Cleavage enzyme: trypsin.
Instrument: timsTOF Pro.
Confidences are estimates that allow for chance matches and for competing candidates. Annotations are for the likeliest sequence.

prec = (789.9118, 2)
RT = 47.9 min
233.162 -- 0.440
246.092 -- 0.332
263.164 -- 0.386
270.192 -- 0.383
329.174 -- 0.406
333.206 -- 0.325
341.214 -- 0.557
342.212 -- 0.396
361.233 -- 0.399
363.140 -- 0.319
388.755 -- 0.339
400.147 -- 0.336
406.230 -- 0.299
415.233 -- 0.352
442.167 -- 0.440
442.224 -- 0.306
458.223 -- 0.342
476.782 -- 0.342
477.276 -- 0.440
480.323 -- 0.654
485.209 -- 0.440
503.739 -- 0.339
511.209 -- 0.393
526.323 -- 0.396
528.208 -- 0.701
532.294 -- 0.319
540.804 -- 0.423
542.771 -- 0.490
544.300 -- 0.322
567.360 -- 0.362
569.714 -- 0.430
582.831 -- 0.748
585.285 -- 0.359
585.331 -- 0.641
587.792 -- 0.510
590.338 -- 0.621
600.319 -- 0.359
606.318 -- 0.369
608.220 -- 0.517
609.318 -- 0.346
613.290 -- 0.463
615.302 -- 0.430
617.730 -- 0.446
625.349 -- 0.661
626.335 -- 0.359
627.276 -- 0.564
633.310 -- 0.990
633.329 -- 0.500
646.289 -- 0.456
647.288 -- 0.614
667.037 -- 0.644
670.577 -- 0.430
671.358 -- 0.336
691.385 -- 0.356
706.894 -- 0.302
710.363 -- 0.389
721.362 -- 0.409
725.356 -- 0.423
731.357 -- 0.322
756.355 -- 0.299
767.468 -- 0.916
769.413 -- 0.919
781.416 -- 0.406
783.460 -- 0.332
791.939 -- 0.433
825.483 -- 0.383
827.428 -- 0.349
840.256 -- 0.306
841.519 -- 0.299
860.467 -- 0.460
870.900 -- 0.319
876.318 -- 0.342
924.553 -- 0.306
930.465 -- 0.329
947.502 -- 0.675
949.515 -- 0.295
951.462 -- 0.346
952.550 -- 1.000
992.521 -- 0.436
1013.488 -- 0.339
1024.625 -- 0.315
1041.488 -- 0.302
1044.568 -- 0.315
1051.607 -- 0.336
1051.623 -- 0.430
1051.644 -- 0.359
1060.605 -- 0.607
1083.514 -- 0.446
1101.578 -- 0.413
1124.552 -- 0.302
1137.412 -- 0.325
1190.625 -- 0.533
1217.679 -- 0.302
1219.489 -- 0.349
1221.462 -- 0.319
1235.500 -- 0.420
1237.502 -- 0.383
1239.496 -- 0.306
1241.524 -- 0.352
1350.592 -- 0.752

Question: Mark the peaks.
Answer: b(2) = 270.192, y(3) = 400.147, b(9)²⁺ = 476.782, b(4) = 480.323, b(10)²⁺ = 526.323, y(4) = 528.208, b(5) = 567.360, b(11)²⁺ = 590.338, b(12)-NH3²⁺ = 625.349, y(5) = 627.276, b(13)-NH3²⁺ = 706.894, b(7) = 767.468, p-NH3²⁺ = 781.416, a(9) = 924.553, b(9) = 952.550, b(10) = 1051.623

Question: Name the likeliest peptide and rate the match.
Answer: IRPISSIGQVQSYM
ID confidence: very high, 99%